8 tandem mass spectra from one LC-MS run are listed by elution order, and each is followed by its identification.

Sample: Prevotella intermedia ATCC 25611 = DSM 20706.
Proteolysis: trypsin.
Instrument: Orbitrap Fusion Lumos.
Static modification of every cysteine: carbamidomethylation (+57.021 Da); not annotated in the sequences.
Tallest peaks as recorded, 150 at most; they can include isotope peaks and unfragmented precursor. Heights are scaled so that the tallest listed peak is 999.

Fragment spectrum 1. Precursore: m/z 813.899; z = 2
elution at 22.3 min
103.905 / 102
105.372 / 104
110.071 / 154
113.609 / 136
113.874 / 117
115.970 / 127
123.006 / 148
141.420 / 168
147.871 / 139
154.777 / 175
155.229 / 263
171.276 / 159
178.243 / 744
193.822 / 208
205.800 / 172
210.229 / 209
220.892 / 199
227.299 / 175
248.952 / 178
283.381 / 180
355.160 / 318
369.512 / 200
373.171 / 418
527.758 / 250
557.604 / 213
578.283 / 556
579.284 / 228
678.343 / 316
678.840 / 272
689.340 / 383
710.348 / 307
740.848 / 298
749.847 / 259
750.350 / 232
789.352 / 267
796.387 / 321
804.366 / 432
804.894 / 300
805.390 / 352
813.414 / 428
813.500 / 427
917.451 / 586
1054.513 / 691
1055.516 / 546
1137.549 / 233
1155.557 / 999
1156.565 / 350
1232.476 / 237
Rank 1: VGDTVTHIDRPCEK (high, 99%)
Peak assignments:
110.071 → Imm-H
355.160 → b4-H2O
373.171 → b4
527.758 → y8++
578.283 → y9++
678.343 → y11++
678.840 → y11++ isotope
689.340 → y5
710.348 → b7
740.848 → b13++
804.366 → y6
804.894 → precursor-H2O++
805.390 → precursor-NH3++
917.451 → y7
1054.513 → y8
1055.516 → y8 isotope
1137.549 → y9-H2O
1155.557 → y9
1156.565 → y9 isotope

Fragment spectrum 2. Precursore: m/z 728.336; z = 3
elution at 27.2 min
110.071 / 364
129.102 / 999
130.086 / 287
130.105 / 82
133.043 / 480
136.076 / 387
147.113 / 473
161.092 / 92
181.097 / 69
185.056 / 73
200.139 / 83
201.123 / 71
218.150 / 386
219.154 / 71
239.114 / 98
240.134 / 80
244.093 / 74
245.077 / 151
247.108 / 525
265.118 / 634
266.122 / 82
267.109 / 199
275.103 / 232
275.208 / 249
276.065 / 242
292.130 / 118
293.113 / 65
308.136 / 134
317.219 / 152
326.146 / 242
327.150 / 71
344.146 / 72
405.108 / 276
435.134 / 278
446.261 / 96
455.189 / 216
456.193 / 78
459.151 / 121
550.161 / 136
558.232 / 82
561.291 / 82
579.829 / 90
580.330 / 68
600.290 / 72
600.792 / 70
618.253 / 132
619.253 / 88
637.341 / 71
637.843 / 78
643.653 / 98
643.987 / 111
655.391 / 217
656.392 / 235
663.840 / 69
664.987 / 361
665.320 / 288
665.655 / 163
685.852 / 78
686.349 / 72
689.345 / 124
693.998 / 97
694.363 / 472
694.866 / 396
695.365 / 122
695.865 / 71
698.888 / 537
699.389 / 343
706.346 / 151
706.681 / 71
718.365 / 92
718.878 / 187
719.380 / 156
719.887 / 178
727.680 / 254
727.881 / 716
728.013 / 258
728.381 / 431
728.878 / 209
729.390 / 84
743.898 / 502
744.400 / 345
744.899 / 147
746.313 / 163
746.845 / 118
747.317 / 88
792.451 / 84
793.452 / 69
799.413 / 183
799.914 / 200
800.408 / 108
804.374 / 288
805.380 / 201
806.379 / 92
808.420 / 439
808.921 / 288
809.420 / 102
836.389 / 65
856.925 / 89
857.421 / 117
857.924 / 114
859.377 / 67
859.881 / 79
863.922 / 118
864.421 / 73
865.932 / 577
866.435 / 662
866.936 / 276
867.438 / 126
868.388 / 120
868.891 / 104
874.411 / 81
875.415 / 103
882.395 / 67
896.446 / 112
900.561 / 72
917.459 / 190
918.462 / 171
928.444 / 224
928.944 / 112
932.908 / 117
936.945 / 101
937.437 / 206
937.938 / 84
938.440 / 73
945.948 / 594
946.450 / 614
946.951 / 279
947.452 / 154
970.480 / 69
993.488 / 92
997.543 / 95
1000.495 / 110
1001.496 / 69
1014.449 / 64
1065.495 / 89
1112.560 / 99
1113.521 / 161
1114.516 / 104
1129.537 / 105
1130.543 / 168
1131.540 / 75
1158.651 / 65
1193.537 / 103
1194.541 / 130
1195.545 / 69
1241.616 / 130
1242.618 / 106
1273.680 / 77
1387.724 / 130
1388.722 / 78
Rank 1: EYCDEVNDEELREQVKK (high, 99%)
Peak assignments:
129.102 → y1-H2O
130.086 → y1-NH3
130.105 → y1-H2O isotope
133.043 → Imm-C(cam)
136.076 → Imm-Y
147.113 → y1
265.118 → a2
266.122 → a2 isotope
275.103 → b2-H2O
275.208 → y2
293.113 → b2
344.146 → internal DEV
405.108 → internal CDE
435.134 → b3-H2O
550.161 → b4-H2O
579.829 → y9++
580.330 → y9++ isotope
637.341 → y10++
637.843 → y10++ isotope
685.852 → y11-NH3++
686.349 → y11-NH3++ isotope
694.363 → y11++
694.866 → y11++ isotope
695.365 → y11++ 2nd isotope
695.865 → y11++ 3rd isotope
743.898 → y12++
744.400 → y12++ isotope
744.899 → y12++ 2nd isotope
799.413 → y13-H2O++
799.914 → y13-H2O++ isotope
808.420 → y13++
808.921 → y13++ isotope
809.420 → y13++ 2nd isotope
856.925 → y14-H2O++
857.421 → y14-NH3++
857.924 → y14-NH3++ isotope
865.932 → y14++
866.435 → y14++ isotope
866.936 → y14++ 2nd isotope
867.438 → y14++ 3rd isotope
900.561 → y7
936.945 → y15-H2O++
937.437 → y15-NH3++
937.938 → y15-NH3++ isotope
938.440 → y15-NH3++ 2nd isotope
945.948 → y15++
946.450 → y15++ isotope
946.951 → y15++ 2nd isotope
947.452 → y15++ 3rd isotope
1158.651 → y9
1273.680 → y10
1387.724 → y11
1388.722 → y11 isotope
Likely co-fragmented peptide: TSHEYQKIEM[Oxidation]IDQDEVAK, 3+, precursor 727.34. Ions: y2 218.150, y3 317.219, b3 326.146, y4 446.261, b4 455.189, y5 561.291, b5 618.253, y6 689.345, b6 746.313, y7 804.374, b7 874.411, y8 917.459, y10 1193.537

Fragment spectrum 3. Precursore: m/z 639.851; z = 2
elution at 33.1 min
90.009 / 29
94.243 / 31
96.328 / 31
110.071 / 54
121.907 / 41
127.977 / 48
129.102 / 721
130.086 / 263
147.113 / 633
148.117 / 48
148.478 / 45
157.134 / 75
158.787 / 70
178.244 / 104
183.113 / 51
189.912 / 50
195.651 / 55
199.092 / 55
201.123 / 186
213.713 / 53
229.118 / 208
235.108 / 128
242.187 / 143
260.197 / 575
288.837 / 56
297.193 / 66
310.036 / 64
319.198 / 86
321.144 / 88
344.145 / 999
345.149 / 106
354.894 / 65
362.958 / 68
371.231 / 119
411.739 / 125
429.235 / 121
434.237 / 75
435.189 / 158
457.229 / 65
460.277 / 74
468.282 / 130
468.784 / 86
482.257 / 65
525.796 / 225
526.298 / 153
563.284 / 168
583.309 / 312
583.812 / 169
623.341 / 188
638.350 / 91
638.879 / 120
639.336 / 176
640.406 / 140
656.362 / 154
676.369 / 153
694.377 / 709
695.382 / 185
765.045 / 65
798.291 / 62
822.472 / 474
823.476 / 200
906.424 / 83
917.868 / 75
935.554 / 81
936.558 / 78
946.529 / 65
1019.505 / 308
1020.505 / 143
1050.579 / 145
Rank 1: LDDLKAYAEIK (high, 99%)
Peak assignments:
129.102 → y1-H2O
130.086 → y1-NH3
147.113 → y1
148.117 → y1 isotope
201.123 → a2
229.118 → b2
235.108 → internal AY
242.187 → y2-H2O
260.197 → y2
344.145 → b3
345.149 → b3 isotope
371.231 → y3-H2O
411.739 → y7++
429.235 → a4
434.237 → internal KAYA
435.189 → internal AYAE
457.229 → b4
460.277 → y4
468.282 → y8++
468.784 → y8++ isotope
525.796 → y9++
526.298 → y9++ isotope
583.309 → y10++
583.812 → y10++ isotope
623.341 → y5
656.362 → b6
676.369 → y6-H2O
694.377 → y6
695.382 → y6 isotope
822.472 → y7
823.476 → y7 isotope
935.554 → y8
936.558 → y8 isotope
1019.505 → b9
1020.505 → b9 isotope
1050.579 → y9

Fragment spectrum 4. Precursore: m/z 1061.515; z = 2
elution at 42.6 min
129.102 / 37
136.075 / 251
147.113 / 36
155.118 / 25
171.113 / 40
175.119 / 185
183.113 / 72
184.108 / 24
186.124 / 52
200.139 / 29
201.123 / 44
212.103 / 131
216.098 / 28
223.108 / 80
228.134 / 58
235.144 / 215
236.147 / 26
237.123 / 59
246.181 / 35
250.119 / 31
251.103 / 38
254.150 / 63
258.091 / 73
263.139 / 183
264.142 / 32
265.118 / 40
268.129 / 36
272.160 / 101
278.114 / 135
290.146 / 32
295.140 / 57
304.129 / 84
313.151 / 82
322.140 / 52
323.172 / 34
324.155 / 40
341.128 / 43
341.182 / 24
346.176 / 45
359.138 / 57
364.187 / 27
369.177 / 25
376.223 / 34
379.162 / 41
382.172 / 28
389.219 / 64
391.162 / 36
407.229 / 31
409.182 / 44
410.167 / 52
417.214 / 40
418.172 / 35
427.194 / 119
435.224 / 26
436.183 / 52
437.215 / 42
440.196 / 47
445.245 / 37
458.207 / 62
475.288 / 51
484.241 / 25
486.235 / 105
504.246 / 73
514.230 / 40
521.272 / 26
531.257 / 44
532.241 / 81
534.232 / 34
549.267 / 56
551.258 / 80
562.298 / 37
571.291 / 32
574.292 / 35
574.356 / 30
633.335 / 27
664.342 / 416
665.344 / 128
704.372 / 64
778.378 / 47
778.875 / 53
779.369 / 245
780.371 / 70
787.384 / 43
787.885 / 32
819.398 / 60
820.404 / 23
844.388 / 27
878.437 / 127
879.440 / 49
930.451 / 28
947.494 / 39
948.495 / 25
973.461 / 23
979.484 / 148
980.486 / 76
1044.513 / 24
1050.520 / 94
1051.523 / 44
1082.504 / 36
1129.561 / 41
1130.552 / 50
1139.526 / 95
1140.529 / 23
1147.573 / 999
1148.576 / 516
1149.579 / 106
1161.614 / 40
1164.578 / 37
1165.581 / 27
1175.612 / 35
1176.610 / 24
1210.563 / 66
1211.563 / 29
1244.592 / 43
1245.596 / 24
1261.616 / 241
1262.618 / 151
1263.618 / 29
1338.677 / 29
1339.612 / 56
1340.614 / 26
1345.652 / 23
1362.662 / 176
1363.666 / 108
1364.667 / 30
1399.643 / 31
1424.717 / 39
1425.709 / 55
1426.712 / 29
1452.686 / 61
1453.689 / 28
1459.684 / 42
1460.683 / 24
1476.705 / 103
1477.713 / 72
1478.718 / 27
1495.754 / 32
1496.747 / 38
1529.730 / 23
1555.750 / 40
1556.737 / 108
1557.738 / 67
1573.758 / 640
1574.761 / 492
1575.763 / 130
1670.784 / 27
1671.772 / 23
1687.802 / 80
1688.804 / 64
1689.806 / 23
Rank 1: IGTYNPNTNPATVDLNFDR (high, 99%)
Peak assignments:
136.075 → Imm-Y
171.113 → b2
175.119 → y1
183.113 → internal TV-H2O
184.108 → internal NP-CO
200.139 → internal LN-CO
201.123 → internal TV
212.103 → internal NP
216.098 → internal NT
228.134 → internal LN
237.123 → internal TY-CO
250.119 → internal YN-CO
254.150 → b3-H2O
265.118 → internal TY
272.160 → b3
278.114 → internal YN
290.146 → y2
295.140 → internal PNT-H2O
304.129 → internal GTY-H2O
313.151 → internal PNT
322.140 → internal GTY
379.162 → internal TYN
407.229 → a4
417.214 → b4-H2O
427.194 → internal NPNT
435.224 → b4
436.183 → internal GTYN
437.215 → y3
484.241 → internal PATVD
521.272 → a5
531.257 → b5-H2O
532.241 → b5-NH3
534.232 → y4-NH3
549.267 → b5
551.258 → y4
574.292 → y10++
664.342 → y5
665.344 → y5 isotope
778.378 → y14-H2O++
778.875 → y14-NH3++
779.369 → y6
780.371 → y6 isotope
787.384 → y14++
787.885 → y14++ isotope
844.388 → b8-NH3
878.437 → y7
879.440 → y7 isotope
979.484 → y8
980.486 → y8 isotope
1050.520 → y9
1051.523 → y9 isotope
1129.561 → y10-H2O
1130.552 → y10-NH3
1147.573 → y10
1148.576 → y10 isotope
1149.579 → y10 2nd isotope
1244.592 → b12
1245.596 → b12 isotope
1261.616 → y11
1262.618 → y11 isotope
1263.618 → y11 2nd isotope
1362.662 → y12
1363.666 → y12 isotope
1364.667 → y12 2nd isotope
1459.684 → y13-NH3
1460.683 → y13-NH3 isotope
1476.705 → y13
1477.713 → y13 isotope
1478.718 → y13 2nd isotope
1555.750 → y14-H2O
1556.737 → y14-NH3
1557.738 → y14-NH3 isotope
1573.758 → y14
1574.761 → y14 isotope
1575.763 → y14 2nd isotope
1670.784 → y15-NH3
1687.802 → y15
1688.804 → y15 isotope
1689.806 → y15 2nd isotope

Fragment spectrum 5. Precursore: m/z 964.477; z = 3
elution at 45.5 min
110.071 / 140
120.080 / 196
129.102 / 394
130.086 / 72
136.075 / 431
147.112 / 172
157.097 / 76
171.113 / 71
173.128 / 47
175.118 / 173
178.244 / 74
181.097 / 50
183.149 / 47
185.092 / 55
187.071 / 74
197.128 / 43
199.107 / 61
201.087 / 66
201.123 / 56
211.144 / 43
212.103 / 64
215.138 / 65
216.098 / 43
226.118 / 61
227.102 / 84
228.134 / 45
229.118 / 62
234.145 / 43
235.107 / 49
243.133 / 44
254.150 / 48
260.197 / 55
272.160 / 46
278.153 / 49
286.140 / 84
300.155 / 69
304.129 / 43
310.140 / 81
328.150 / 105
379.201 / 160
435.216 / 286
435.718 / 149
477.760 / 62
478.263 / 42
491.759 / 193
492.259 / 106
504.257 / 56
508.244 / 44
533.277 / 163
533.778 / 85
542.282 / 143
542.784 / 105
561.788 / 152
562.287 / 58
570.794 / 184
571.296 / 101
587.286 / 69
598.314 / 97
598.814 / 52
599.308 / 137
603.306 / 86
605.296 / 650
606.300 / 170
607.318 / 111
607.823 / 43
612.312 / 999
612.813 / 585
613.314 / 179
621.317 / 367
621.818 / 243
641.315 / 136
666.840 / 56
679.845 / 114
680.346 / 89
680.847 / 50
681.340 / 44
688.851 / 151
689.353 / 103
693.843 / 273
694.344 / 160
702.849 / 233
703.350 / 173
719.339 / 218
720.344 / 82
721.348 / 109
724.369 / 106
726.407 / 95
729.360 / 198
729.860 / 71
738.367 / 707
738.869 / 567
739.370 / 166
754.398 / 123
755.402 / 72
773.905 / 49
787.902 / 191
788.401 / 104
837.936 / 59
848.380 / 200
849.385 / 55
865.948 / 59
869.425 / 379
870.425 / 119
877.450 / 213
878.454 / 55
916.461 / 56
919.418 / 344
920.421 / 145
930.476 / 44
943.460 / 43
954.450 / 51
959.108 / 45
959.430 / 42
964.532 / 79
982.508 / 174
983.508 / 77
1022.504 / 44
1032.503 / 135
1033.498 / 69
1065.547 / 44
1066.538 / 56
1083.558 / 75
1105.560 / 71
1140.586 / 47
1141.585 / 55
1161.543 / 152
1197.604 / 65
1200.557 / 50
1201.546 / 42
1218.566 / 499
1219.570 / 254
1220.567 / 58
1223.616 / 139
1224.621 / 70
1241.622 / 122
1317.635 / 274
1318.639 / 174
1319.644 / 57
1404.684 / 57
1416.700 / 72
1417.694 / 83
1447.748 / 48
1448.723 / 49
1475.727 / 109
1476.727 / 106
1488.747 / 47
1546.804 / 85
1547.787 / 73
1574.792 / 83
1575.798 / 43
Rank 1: AFREHIDLTGTYAVVGEIAENPETMK (high, 99%)
Peak assignments:
110.071 → Imm-H
120.080 → Imm-F
129.102 → y1-H2O
130.086 → y1-NH3
136.075 → Imm-Y
147.112 → y1
157.097 → internal VG
171.113 → internal AV
181.097 → y3-H2O++
187.071 → internal GE
197.128 → internal LT-H2O
199.107 → internal PE-CO
201.087 → internal AE
201.123 → internal ID-CO
212.103 → internal NP
215.138 → internal LT
227.102 → internal PE
229.118 → internal ID
235.107 → internal YA
243.133 → internal EI
254.150 → internal LTG-H2O
272.160 → internal LTG
278.153 → y2
286.140 → internal VGE
300.155 → internal GEI
310.140 → internal PET-H2O
328.150 → internal PET
379.201 → y3
435.216 → b7++
435.718 → b7++ isotope
491.759 → b8++
492.259 → b8++ isotope
504.257 → b4
508.244 → y4
533.277 → b9-H2O++
533.778 → b9-H2O++ isotope
542.282 → b9++
542.784 → b9++ isotope
561.788 → b10-H2O++
562.287 → b10-H2O++ isotope
570.794 → b10++
571.296 → b10++ isotope
587.286 → y5-H2O
605.296 → y5
606.300 → y5 isotope
612.312 → b11-H2O++
612.813 → b11-H2O++ isotope
613.314 → b11-H2O++ 2nd isotope
621.317 → b11++
621.818 → b11++ isotope
641.315 → b5
693.843 → b12-H2O++
694.344 → b12-H2O++ isotope
702.849 → b12++
703.350 → b12++ isotope
719.339 → y6
720.344 → y6 isotope
726.407 → a6
729.360 → b13-H2O++
729.860 → b13-H2O++ isotope
738.367 → b13++
738.869 → b13++ isotope
739.370 → b13++ 2nd isotope
754.398 → b6
755.402 → b6 isotope
787.902 → b14++
788.401 → b14++ isotope
848.380 → y7
849.385 → y7 isotope
865.948 → b16++
869.425 → b7
870.425 → b7 isotope
919.418 → y8
920.421 → y8 isotope
930.476 → b17++
982.508 → b8
983.508 → b8 isotope
1032.503 → y9
1033.498 → y9 isotope
1065.547 → b9-H2O
1066.538 → b9-NH3
1083.558 → b9
1140.586 → b10
1141.585 → b10 isotope
1161.543 → y10
1200.557 → y11-H2O
1218.566 → y11
1219.570 → y11 isotope
1220.567 → y11 2nd isotope
1223.616 → b11-H2O
1224.621 → b11-H2O isotope
1241.622 → b11
1317.635 → y12
1318.639 → y12 isotope
1319.644 → y12 2nd isotope
1404.684 → b12
1416.700 → y13
1417.694 → y13 isotope
1475.727 → b13
1476.727 → b13 isotope
1546.804 → a14
1574.792 → b14
1575.798 → b14 isotope

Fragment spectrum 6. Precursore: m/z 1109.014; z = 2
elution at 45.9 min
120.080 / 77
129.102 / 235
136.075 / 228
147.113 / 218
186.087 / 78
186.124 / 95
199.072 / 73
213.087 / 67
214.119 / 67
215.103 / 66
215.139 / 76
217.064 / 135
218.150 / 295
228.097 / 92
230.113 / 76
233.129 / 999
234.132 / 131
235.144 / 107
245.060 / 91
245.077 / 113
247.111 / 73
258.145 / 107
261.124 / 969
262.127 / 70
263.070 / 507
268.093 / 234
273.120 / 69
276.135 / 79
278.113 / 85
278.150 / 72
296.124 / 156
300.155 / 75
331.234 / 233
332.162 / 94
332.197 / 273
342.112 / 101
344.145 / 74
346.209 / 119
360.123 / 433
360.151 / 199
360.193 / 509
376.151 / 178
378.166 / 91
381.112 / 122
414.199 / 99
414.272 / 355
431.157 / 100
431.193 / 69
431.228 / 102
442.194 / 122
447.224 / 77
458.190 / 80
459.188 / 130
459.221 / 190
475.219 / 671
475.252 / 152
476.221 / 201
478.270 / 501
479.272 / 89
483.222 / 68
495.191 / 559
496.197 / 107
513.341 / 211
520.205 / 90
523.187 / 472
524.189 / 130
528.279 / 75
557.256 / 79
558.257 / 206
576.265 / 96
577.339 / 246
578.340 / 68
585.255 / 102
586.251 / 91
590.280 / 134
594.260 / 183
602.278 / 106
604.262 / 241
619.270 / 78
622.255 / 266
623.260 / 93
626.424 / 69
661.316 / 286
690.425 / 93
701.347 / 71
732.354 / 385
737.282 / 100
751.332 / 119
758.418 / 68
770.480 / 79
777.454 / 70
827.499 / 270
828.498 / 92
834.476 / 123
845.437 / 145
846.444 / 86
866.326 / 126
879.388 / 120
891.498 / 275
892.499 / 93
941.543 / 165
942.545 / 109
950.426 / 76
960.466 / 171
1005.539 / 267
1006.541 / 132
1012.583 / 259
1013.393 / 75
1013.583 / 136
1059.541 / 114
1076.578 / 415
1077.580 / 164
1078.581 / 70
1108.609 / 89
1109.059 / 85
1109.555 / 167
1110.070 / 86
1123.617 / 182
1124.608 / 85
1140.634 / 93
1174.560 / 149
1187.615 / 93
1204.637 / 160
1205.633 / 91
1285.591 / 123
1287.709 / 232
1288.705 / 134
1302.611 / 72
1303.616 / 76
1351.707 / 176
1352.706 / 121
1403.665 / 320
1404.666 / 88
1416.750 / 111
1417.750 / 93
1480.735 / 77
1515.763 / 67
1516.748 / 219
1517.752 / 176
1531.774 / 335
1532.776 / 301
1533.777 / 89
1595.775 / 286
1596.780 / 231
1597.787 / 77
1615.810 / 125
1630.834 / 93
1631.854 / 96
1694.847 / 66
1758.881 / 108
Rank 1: M[Oxidation]DPYVDEFQANGGSLVM[Oxidation]IAK (high, 99%)
Peak assignments:
120.080 → Imm-F
129.102 → y1-H2O
136.075 → Imm-Y
147.113 → y1
199.072 → b2-CH4SO
218.150 → y2
245.060 → b2-H2O
258.145 → internal GSL
263.070 → b2
296.124 → b3-CH4SO
331.234 → y3
332.162 → internal M[Oxidation]IA
342.112 → b3-H2O
344.145 → internal VDE
360.123 → b3
360.193 → internal PYV
376.151 → internal DPY
378.166 → internal YVD
414.272 → y4-CH4SO
447.224 → internal SLVM[Oxidation]
459.188 → b4-CH4SO
475.219 → internal DPYV
476.221 → internal DPYV isotope
478.270 → y4
479.272 → y4 isotope
495.191 → a4
496.197 → a4 isotope
513.341 → y5-CH4SO
520.205 → internal DEFQ
523.187 → b4
524.189 → b4 isotope
558.257 → b5-CH4SO
577.339 → y5
578.340 → y5 isotope
594.260 → a5
604.262 → internal PYVDE
622.255 → b5
623.260 → b5 isotope
626.424 → y6-CH4SO
690.425 → y6
737.282 → b6
751.332 → internal PYVDEF
770.480 → y8-CH4SO
777.454 → y7
827.499 → y9-CH4SO
828.498 → y9-CH4SO isotope
834.476 → y8
866.326 → b7
891.498 → y9
892.499 → y9 isotope
941.543 → y10-CH4SO
942.545 → y10-CH4SO isotope
1005.539 → y10
1006.541 → y10 isotope
1012.583 → y11-CH4SO
1013.393 → b8
1013.583 → y11-CH4SO isotope
1076.578 → y11
1077.580 → y11 isotope
1078.581 → y11 2nd isotope
1140.634 → y12-CH4SO
1187.615 → y12-NH3
1204.637 → y12
1205.633 → y12 isotope
1287.709 → y13-CH4SO
1288.705 → y13-CH4SO isotope
1351.707 → y13
1352.706 → y13 isotope
1416.750 → y14-CH4SO
1417.750 → y14-CH4SO isotope
1480.735 → y14
1531.774 → y15-CH4SO
1532.776 → y15-CH4SO isotope
1533.777 → y15-CH4SO 2nd isotope
1595.775 → y15
1596.780 → y15 isotope
1597.787 → y15 2nd isotope
1694.847 → y16

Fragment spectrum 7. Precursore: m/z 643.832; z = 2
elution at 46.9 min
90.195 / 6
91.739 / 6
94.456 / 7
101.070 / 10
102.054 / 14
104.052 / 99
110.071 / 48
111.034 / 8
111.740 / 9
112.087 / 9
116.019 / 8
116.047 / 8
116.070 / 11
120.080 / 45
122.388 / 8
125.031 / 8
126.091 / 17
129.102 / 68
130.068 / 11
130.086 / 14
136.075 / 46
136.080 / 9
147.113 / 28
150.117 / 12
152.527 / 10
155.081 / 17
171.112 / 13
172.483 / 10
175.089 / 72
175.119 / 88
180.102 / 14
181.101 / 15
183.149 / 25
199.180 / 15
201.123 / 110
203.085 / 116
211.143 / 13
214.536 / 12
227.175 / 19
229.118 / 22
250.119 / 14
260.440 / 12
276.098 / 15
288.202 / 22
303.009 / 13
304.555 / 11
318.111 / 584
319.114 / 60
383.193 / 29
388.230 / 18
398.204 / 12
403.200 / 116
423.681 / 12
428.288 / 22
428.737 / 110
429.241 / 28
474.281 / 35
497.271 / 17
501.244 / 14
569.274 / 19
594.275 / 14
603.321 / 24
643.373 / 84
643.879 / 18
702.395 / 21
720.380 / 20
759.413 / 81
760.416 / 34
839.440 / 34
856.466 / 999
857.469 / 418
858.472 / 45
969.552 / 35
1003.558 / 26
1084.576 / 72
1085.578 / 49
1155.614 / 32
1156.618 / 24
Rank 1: MADIPGVEWIR (high, 99%)
Peak assignments:
102.054 → Imm-E
104.052 → Imm-M
112.087 → Imm-R-NH3
155.081 → internal PG
175.089 → a2
175.119 → y1
183.149 → internal IP-CO
201.123 → internal DI-CO
203.085 → b2
211.143 → internal IP
229.118 → internal DI
288.202 → y2
318.111 → b3
319.114 → b3 isotope
383.193 → internal DIPG
428.737 → y7++
429.241 → y7++ isotope
474.281 → y3
569.274 → internal PGVEW
603.321 → y4
702.395 → y5
759.413 → y6
760.416 → y6 isotope
839.440 → y7-NH3
856.466 → y7
857.469 → y7 isotope
858.472 → y7 2nd isotope
969.552 → y8
1084.576 → y9
1085.578 → y9 isotope
1155.614 → y10
1156.618 → y10 isotope

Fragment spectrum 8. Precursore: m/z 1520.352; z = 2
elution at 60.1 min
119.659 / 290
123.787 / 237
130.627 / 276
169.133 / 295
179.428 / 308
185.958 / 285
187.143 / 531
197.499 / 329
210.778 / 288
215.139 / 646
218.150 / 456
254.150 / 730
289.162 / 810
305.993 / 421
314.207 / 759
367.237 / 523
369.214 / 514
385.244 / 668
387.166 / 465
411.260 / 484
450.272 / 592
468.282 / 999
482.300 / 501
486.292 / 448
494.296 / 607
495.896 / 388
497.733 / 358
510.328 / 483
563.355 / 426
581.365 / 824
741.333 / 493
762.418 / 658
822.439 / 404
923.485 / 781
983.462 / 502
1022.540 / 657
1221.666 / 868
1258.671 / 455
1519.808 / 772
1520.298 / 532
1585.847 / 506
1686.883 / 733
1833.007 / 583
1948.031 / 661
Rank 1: TLVATLPVFLNALTGNGVHVVTVNDYLAK (fairly high, 90%)
Peak assignments:
187.143 → a2
215.139 → b2
218.150 → y2
314.207 → b3
367.237 → b4-H2O
385.244 → b4
411.260 → internal TLPV
468.282 → b5-H2O
486.292 → b5
494.296 → y4
581.365 → b6-H2O
822.439 → y7
923.485 → y8
1022.540 → y9
1258.671 → y11
1585.847 → y15
1686.883 → y16